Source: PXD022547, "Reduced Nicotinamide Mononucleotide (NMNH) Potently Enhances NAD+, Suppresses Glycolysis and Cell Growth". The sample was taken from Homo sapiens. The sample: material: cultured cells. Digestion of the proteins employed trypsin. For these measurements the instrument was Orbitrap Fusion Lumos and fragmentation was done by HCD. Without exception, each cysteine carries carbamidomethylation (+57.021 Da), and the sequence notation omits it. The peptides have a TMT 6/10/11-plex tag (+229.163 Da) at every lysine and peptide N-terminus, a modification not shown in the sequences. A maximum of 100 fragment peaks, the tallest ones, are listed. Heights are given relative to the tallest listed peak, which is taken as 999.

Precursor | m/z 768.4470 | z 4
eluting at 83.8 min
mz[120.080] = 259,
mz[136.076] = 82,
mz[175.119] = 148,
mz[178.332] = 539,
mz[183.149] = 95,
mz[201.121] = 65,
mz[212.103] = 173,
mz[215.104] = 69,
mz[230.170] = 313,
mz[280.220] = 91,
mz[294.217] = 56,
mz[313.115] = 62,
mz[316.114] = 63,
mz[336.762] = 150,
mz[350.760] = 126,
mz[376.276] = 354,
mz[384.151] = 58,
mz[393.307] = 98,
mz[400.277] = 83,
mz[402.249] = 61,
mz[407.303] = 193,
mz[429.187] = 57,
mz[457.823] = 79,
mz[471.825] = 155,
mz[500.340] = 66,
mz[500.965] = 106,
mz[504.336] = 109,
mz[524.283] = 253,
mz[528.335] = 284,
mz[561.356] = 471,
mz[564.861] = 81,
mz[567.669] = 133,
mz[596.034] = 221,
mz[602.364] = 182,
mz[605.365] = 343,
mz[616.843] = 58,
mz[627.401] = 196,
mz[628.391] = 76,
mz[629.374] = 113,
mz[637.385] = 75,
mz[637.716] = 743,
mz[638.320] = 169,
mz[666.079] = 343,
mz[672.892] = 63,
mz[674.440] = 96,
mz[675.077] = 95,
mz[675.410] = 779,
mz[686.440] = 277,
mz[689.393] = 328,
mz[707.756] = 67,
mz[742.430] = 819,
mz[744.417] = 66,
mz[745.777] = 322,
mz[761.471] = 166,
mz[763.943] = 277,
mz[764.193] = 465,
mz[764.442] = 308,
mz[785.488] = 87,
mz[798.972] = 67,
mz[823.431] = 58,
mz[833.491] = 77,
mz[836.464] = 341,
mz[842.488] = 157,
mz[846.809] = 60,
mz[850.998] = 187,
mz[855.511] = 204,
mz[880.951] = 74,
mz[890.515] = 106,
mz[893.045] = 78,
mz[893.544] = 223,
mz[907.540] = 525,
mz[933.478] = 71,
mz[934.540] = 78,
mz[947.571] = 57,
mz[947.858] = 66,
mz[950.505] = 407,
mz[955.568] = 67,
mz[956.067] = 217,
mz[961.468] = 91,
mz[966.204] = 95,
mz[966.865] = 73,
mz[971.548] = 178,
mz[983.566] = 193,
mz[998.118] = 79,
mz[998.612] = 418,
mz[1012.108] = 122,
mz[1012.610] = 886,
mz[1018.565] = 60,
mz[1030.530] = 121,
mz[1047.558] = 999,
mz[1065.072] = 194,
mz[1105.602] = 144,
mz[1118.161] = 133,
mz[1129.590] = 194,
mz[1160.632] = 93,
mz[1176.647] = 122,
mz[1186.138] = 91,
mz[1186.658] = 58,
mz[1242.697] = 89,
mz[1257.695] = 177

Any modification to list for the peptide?
No, none to report.

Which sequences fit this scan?
* KLLEGEESRISLPLPNFSSLNLR: 99%

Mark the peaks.
- y9, 1047.558
- b14^2+, 1012.610
- b9-NH3^2+, 742.430
- b14^3+, 675.410
- b13^3+, 637.716
- b12^2+, 907.540
- p-NH3^4+, 764.193
- y8, 950.505
- b12^3+, 605.365
- y7, 836.464
- y6, 689.393
- b16^3+, 745.777
- whole tag, 230.170
- p-NH3^4+ 13C, 764.442
- p-H2O^4+, 763.943
- immonium F, 120.080
- y9^2+, 524.283
- b13^2+, 956.067
- y20^2+, 1129.590
- y19^2+, 1065.072
- b3^2+, 407.303
- b11^2+, 850.998
- y5, 602.364
- y11, 1257.695
- internal-PN, 212.103
- b11-NH3^2+, 842.488
- b4^2+, 471.825
- y1, 175.119
- b16^2+, 1118.161
- b11^3+, 567.669
- b2^2+, 350.760
- y9-NH3, 1030.530
- b7^2+, 629.374
- b9^3+, 500.965
- b20^3+, 890.515
- y10, 1160.632
- y21^2+, 1186.138
- b6^2+, 564.861
- y8-NH3, 933.478
- b10-NH3^2+, 798.972
- b15^3+, 707.756
- b5^2+, 500.340
- internal-IS, 201.121
- b8^2+, 672.892
- internal-EGE, 316.114
- y3, 402.249
- b1^2+, 294.217

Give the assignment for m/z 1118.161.
Peak m/z 1118.161 -> b16^2+: the first 16 residues (KLLEGEESRISLPLPN), charge 2+.

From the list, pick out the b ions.
b1, b2, b3, b4, b5, b6, b7, b8, b9, b11, b12, b13, b14, b15, b16 and b20.

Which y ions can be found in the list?
y1, y3, y5, y6, y7, y8, y9, y10, y11, y19, y20 and y21.